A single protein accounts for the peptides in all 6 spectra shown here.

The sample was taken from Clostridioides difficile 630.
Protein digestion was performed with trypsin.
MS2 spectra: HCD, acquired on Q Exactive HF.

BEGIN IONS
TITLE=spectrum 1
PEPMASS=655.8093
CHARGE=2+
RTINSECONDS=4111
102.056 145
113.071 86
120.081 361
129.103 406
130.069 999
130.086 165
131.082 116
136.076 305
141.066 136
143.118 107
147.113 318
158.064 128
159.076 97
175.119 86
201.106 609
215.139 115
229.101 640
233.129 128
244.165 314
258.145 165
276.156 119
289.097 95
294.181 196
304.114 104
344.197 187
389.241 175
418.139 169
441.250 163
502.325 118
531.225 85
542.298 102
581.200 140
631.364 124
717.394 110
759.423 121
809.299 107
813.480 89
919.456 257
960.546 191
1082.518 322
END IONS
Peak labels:
147.113 y1
276.156 y2
389.241 y3
502.325 y4
631.364 y5
759.423 y6
919.456 y7
1082.518 y8
158.064 b1
229.101 b2
809.299 b6
129.103 y1-H2O
130.086 y1-NH3
258.145 y2-H2O
130.069 a1
201.106 a2
289.097 C[Carbamidomethyl]Q internal
418.139 C[Carbamidomethyl]QE internal
531.225 C[Carbamidomethyl]QEI internal
581.200 YC[Carbamidomethyl]QE internal
102.056 E immonium
136.076 Y immonium
ID: [Delta:H(2)C(2)]-MAYC[Carbamidomethyl]QEILEK (strong)

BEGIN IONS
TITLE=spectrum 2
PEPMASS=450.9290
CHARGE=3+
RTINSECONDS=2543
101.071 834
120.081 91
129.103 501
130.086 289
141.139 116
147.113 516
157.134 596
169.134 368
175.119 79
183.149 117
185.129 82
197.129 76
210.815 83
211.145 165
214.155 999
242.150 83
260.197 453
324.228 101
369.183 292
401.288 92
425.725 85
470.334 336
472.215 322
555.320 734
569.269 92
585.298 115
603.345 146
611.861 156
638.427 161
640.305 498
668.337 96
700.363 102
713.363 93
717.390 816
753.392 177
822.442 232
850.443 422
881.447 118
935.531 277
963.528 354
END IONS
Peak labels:
147.113 y1
260.197 y2
470.334 y4
638.427 y6
555.320 y10 2+
611.861 y11 2+
242.150 b2
713.363 b6
881.447 b8
129.103 y1-H2O
130.086 y1-NH3
603.345 y11-NH3 2+
101.071 a1
214.155 a2
157.134 LA-CO internal
183.149 PI-CO internal
185.129 LA internal
211.145 PI internal
324.228 PIL internal
472.215 AERD internal
ID: [Carbamidomethyl]-ALAERDPAPILK (strong)

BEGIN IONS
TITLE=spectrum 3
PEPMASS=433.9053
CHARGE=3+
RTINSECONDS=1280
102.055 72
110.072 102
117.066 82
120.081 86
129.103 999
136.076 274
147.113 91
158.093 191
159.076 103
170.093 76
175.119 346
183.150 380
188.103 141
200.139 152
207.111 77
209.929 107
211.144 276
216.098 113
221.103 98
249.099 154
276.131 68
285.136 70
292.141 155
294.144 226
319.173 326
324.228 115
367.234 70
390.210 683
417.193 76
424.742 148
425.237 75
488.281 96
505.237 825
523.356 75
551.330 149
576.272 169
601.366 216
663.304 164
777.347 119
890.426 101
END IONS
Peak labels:
175.119 y1
319.173 y3
390.210 y4
505.237 y5
576.272 y6
663.304 y7
777.347 y8
890.426 y9
200.139 b2
523.356 b5
158.093 y1-NH3
159.076 SA internal
183.150 PI-CO internal
211.144 PI internal
216.098 AGS internal
324.228 PII internal
ID: AKPIINSADAGSR (very strong)

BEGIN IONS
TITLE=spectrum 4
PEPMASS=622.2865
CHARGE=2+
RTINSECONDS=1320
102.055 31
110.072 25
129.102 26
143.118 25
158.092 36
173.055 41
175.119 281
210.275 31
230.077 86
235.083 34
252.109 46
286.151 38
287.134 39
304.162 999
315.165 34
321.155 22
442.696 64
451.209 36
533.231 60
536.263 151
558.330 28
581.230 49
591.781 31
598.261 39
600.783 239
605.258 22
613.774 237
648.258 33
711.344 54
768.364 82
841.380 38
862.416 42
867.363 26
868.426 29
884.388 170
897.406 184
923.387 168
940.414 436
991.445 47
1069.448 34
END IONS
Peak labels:
175.119 y1
304.162 y2
533.231 y4
648.258 y5
451.209 y7 2+
536.263 y9 2+
173.055 b1
230.077 b2
711.344 b6
940.414 b8
1069.448 b9
158.092 y1-NH3
286.151 y2-H2O
287.134 y2-NH3
884.388 y7-NH3
442.696 y7-NH3 2+
923.387 b8-NH3
315.165 a3
613.774 precursor-NH3 2+
598.261 PRDND internal
102.055 E immonium
ID: [Carbamyl]-EGIPRDNDER (strong)

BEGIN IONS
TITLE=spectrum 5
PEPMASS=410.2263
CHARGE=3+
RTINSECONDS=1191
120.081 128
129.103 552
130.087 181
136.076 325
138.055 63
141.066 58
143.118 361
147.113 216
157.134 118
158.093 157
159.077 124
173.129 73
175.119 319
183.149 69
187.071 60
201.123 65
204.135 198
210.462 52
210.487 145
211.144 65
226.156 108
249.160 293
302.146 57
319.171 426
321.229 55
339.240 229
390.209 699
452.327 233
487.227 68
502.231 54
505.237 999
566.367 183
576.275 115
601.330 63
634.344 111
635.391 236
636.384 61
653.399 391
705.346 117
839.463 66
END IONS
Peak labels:
175.119 y1
319.171 y3
390.209 y4
505.237 y5
576.275 y6
226.156 b2
339.240 b3
452.327 b4
566.367 b5
653.399 b6
839.463 b8
158.093 y1-NH3
302.146 y3-NH3
487.227 y5-H2O
321.229 b3-H2O
635.391 b6-H2O
141.066 SA-H2O internal
159.077 SA internal
183.149 PI-CO internal
187.071 AD internal
211.144 PI internal
ID: KPIINSADAGSR (very strong)

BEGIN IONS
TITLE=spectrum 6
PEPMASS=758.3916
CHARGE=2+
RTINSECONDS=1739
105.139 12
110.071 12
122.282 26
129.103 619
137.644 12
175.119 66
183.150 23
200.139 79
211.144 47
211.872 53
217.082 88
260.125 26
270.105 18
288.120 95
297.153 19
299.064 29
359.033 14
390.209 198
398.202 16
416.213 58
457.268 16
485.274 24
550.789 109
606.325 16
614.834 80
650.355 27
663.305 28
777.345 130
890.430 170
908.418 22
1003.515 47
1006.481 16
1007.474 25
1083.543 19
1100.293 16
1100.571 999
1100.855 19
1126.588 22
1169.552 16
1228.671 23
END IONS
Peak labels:
175.119 y1
390.209 y4
663.305 y7
777.345 y8
890.430 y9
1003.515 y10
1100.571 y11
550.789 y11 2+
1228.671 y12
614.834 y12 2+
650.355 y13 2+
217.082 b2
288.120 b3
416.213 b4
1126.588 b11
1083.543 y11-NH3
606.325 y12-NH3 2+
270.105 b3-H2O
398.202 b4-H2O
260.125 a3
183.150 PI-CO internal
200.139 AK internal
211.144 PI internal
ID: TN[Deamidated]AKPIINSADAGSR (very strong)

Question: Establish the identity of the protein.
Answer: Bifunctional carbon monoxide dehydrogenase/acetyl-CoA synthase, methyltransferase subunit (CD630_07270, Q189S6).

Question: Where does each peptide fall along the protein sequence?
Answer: ALAERDPAPILK (21-32), TNAKPIINSADAGSR (96-110), AKPIINSADAGSR (98-110), KPIINSADAGSR (99-110), EGIPRDNDER (131-140), MAYCQEILEK (141-150).

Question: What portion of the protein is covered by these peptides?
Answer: They account for 47 of the protein's 268 residues (18%).